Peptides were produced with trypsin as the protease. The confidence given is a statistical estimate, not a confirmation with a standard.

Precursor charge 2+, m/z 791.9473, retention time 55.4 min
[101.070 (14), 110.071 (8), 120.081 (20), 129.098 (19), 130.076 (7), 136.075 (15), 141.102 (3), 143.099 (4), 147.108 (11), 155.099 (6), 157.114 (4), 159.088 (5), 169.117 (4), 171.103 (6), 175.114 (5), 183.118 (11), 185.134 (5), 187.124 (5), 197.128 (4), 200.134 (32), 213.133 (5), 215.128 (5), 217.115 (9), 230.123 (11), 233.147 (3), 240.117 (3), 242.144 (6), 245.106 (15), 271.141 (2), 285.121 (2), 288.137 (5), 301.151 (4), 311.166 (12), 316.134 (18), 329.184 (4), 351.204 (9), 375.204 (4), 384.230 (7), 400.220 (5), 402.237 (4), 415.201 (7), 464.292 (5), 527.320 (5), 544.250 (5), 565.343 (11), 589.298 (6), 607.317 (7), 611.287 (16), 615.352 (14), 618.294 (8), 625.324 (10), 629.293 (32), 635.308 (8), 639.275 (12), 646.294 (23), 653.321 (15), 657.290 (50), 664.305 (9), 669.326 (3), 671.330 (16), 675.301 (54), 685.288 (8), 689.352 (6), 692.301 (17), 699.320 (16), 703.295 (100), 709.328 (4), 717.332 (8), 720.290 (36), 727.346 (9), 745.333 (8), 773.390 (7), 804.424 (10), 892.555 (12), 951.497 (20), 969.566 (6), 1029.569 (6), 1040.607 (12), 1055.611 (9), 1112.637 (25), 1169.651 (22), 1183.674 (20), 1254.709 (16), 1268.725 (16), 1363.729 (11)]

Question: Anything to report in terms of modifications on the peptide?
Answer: No, none.

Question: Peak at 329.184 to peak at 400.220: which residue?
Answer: The observed gap, 71.036, agrees with the residue mass of alanine (A), 71.037.

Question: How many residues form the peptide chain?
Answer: 15 amino acid residues.

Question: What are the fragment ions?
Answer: 351.204 y3 +GFK; 464.292 y4 +I; 565.343 y5 +T; 892.555 y8 +TLI; 1055.611 y9 +Y; 1112.637 y10 +G; 1183.674 y11 +A; 1254.709 y12 +A; 329.184 b3 +VTQ; 400.220 b4 +A; 101.070 Imm-Q; 120.081 Imm-F; 136.075 Imm-Y

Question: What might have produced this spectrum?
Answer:
- VTQAAGYTLITIGFK (confidence 0.99)

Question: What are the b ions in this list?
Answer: b3 and b4.

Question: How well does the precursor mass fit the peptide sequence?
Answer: The computed m/z is 791.9456; the error is therefore +2.1 ppm.

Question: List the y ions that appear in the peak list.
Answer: y3, y4, y5, y8, y9, y10, y11 and y12.

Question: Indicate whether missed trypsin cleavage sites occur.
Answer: There are none.